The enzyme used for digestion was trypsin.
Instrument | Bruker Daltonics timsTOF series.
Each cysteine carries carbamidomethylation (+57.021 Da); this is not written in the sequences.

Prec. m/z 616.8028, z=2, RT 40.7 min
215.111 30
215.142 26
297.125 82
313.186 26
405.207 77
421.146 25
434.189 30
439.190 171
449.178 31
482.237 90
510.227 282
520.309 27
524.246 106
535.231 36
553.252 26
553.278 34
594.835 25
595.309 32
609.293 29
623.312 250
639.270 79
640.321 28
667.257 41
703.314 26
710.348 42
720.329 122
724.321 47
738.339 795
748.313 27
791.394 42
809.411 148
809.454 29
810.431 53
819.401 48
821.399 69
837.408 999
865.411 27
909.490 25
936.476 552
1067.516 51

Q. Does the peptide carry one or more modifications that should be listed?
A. Negative.

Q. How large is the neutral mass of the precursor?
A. 1231.591 Da; that is (m/z − 1.00728) times 2.

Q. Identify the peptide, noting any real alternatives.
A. VSDHALDVVMF (confidence 99%)

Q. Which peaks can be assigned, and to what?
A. 297.125 y(2) | 439.190 b(4) | 510.227 b(5) | 623.312 b(6) | 738.339 b(7) | 837.408 b(8) | 936.476 b(9) | 1067.516 b(10) | 720.329 b(7)-H2O | 819.401 b(8)-H2O | 482.237 a(5) | 710.348 a(7) | 809.411 a(8)